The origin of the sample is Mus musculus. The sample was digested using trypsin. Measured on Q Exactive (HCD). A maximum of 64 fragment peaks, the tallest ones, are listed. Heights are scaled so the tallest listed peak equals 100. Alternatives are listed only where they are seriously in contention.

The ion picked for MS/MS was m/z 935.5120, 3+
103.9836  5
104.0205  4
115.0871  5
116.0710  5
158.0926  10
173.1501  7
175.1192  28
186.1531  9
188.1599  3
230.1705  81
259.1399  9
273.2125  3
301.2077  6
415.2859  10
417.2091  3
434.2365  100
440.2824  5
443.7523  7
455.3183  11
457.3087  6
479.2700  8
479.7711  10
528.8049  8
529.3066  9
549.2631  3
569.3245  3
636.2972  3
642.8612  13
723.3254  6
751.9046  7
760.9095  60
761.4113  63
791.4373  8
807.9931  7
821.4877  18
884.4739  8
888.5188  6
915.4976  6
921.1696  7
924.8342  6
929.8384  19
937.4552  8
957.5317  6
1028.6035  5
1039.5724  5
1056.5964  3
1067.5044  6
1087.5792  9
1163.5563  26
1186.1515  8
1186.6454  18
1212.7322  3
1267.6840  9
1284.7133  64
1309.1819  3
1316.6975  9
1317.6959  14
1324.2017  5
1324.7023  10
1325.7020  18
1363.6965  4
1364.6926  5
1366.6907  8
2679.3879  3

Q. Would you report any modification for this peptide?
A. Yes, the peptide bears a TMT 6/10/11-plex tag on the N-terminus and a TMT 6/10/11-plex tag on K11.

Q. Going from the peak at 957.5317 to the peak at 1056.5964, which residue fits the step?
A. The gap equals 99.0647 and corresponds to valine (V), which has a residue mass of 99.0684.

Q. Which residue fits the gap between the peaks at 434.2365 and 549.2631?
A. It works out to 115.0266, which fits aspartate (D) (residue mass 115.0269).

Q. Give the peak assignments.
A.
  434.24 y4
  230.17 whole tag
  1284.71 b10
  761.41 y12^2 isotope
  760.91 y12^2
  175.12 y1
  1163.56 y11
  929.84 precursor-17^3
  1186.65 b18^2 isotope
  821.49 b11^2
  642.86 b10^2
  455.32 internal-K(+229.16)P
  158.09 y1-17
  529.31 b8^2 isotope
  1267.68 b10-17
  259.14 y2-17
  937.46 y9
  1186.15 b18^2
  479.27 b7^2
  528.80 b8^2
  443.75 b6^2
  751.90 y12-18^2
  723.33 y7
  301.21 b1
  957.53 b7
  457.31 b2
  915.50 y15-18^2
  1028.60 a8
  440.28 b2-17
  1039.57 b8-17
  417.21 y4-17
  273.21 a1
  569.32 b3-17
  549.26 y5
  1056.60 b8
  636.30 y6

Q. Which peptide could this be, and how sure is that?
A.
1. (+229.16)-AREATQAVLDK(+229.16)PETLSSDASTR, probability 0.99